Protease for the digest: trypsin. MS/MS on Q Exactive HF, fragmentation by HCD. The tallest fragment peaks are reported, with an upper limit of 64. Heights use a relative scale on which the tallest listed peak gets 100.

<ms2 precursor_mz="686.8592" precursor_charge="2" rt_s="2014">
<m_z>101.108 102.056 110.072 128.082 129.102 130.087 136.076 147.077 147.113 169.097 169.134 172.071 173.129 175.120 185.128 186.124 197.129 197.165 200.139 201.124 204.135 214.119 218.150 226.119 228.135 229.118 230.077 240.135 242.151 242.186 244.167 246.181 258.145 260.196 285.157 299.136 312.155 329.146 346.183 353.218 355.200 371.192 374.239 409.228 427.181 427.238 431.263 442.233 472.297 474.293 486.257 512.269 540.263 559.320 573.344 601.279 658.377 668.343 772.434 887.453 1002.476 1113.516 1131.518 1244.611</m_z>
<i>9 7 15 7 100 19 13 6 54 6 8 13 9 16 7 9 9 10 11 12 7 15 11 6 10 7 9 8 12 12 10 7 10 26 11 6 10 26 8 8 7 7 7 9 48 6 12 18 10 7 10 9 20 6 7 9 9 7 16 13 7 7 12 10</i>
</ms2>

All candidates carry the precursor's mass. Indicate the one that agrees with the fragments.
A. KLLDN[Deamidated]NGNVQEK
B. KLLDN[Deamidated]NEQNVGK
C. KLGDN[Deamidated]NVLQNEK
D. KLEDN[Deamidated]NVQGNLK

Answer: D
How many b and y ions does each candidate match? 4 for A, 5 for B, 4 for C and 15 for D.

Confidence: high, 98%
What each peak is:
mz,ion
101.108,a1
102.056,imm. E
129.102,y1-H2O
130.087,y1-NH3
147.113,y1
242.186,b2
260.196,y2
285.157,internal VQG
329.146,internal N[Deamidated]NV
353.218,b3-H2O
374.239,y3
431.263,y4
486.257,b4
559.320,y5
601.279,b5
658.377,y6
772.434,y7
887.453,y8
1002.476,y9
1113.516,b10
1131.518,y10
1244.611,y11